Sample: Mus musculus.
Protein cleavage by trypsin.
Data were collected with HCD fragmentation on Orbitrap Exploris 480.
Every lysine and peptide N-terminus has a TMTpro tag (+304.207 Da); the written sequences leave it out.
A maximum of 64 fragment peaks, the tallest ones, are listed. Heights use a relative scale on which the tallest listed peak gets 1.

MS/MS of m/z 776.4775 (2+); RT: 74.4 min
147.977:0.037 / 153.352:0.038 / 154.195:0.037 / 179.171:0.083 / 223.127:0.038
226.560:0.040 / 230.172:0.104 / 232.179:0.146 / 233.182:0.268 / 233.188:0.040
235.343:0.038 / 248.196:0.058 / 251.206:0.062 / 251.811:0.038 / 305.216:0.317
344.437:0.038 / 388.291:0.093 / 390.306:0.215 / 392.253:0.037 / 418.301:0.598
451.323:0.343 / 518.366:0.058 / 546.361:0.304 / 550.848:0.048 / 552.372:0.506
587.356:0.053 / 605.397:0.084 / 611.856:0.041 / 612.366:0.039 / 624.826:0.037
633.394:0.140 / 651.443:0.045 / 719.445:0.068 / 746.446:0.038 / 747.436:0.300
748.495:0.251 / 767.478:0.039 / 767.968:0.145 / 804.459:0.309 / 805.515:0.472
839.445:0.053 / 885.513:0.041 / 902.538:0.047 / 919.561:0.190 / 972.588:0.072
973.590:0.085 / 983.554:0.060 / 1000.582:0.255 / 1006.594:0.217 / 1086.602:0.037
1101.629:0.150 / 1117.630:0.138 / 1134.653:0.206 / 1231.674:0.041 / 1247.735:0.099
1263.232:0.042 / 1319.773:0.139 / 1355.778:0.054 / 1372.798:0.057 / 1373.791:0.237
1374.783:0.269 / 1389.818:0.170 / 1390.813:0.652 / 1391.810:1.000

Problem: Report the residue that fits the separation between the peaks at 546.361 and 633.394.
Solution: Gap 87.033: serine (S), residue mass 87.032.

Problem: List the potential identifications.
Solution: {"LQSNGPVTK": "99%"}

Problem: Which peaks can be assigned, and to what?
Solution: 418.301 b1; 552.372 y2; 805.515 y5; 451.323 y1; 305.216 cleaved tag; 804.459 b5; 546.361 b2; 747.436 b4; 1000.582 b7; 748.495 y4; 1006.594 y7; 390.306 a1; 1134.653 y8; 919.561 y6; 1101.629 b8; 767.968 precursor-NH3++; 633.394 b3; 1117.630 y8-NH3; 973.590 a7 13C; 605.397 a3; 972.588 a7; 719.445 a4; 983.554 b7-NH3; 518.366 a2; 902.538 y6-NH3; 651.443 y3; 767.478 precursor-H2O++

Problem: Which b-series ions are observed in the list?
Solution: b1, b2, b3, b4, b5, b7 and b8.

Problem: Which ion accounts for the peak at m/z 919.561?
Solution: The peak at m/z 919.561 is y6: the last 6 residues (NGPVTK), charge 1+.